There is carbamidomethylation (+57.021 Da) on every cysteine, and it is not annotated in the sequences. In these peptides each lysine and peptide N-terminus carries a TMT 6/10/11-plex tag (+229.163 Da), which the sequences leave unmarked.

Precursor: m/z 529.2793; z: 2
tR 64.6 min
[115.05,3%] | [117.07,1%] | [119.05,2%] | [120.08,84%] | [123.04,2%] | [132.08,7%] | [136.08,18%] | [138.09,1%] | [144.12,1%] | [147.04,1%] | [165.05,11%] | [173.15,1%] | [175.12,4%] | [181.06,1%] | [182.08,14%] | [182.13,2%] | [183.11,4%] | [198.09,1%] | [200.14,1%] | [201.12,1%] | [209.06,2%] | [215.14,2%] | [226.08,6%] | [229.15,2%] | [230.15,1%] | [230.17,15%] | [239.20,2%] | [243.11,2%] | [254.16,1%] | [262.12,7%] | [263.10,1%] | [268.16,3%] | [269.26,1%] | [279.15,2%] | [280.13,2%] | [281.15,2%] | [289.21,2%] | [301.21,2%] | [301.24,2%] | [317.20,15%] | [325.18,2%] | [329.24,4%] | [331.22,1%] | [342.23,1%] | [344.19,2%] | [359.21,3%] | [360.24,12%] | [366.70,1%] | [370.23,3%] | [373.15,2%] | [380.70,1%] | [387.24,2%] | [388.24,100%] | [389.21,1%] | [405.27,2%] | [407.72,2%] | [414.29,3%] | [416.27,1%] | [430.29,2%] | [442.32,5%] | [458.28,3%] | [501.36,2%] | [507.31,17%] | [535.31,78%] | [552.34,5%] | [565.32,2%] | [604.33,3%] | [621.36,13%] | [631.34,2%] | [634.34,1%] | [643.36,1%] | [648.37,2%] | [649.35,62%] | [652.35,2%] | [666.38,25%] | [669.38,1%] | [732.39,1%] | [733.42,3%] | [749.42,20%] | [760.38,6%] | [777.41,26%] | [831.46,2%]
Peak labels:
- 182.08: y1
- 281.15: y2
- 317.20: b1
- 388.24: b2
- 535.31: b3
- 649.35: b4
- 777.41: b5
- 370.23: b2-H2O
- 631.34: b4-H2O
- 760.38: b5-NH3
- 289.21: a1
- 360.24: a2
- 507.31: a3
- 621.36: a4
- 749.42: a5
- 243.11: int(NQ)
- 262.12: int(FN)
- 120.08: imm F
- 136.08: imm Y
- 230.17: tag ion
Best candidate: SAFNQVY (near certain, 98%)
Formula: C46[13C]4H73N10[15N]O14
Precursor mass error: -0.2 ppm
Observed mass: 1056.544 Da
Specificity: one end was not made by the enzyme
Order not fixed by the main ion series: none

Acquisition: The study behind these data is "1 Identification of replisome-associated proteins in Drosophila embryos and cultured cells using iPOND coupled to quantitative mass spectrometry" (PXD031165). The sample comes from Drosophila melanogaster. Conditions of this sample: extract: iPOND streptavidin pull-down of EdU-labelled nascent chromatin; multiplexed conditions: EdU pulse and thymidine chase replicates. Proteins were subjected to digestion with trypsin. Peptide fragmentation: HCD.